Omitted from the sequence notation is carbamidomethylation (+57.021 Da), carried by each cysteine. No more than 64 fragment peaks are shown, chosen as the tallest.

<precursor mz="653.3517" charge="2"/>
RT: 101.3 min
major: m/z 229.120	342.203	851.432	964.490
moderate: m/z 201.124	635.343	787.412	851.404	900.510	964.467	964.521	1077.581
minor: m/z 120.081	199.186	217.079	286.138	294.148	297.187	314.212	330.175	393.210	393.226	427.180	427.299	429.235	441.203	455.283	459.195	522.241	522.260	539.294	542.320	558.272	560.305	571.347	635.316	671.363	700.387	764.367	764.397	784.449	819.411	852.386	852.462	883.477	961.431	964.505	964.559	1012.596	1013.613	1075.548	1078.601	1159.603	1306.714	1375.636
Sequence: DLIISEIEVM(ox)K
Certainty: 0.99
Modifications: oxidation on M10
Formula: C57H100N12O20S
Calculated mass: 1304.6898 Da
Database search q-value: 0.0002
Source protein: non-specific serine/threonine protein kinase (D915_006992, A0A4E0R5J1)
Species: Fasciola hepatica
Precursor neutral mass: 1304.689 Da
Order taken from the database: D1-L2
Explained peaks:
| m/z | ion |
|---|---|
| 201.12 | a2 |
| 229.12 | b2 |
| 294.15 | y2 |
| 314.21 | a3 |
| 342.20 | b3 |
| 393.21 | y3 |
| 455.28 | b4 |
| 522.26 | y4 |
| 539.29 | y9 2+ |
| 542.32 | b5 |
| 571.35 | y5-CH4SO |
| 635.34 | y5 |
| 671.36 | b6 |
| 700.39 | y6-CH4SO |
| 764.40 | y6 |
| 784.45 | b7 |
| 851.43 | y7 |
| 900.51 | y8-CH4SO |
| 964.51 | y8 |
| 1077.58 | y9 |
| 1159.60 | b10 |

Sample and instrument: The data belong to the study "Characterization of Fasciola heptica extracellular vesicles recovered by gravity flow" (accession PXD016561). Sample origin: Fasciola hepatica. The sample: material: extracellular vesicles from excretory-secretory products; time: adult stage, 5 h culture; extract: gravity flow dialysis isolation. Proteins were subjected to digestion with trypsin.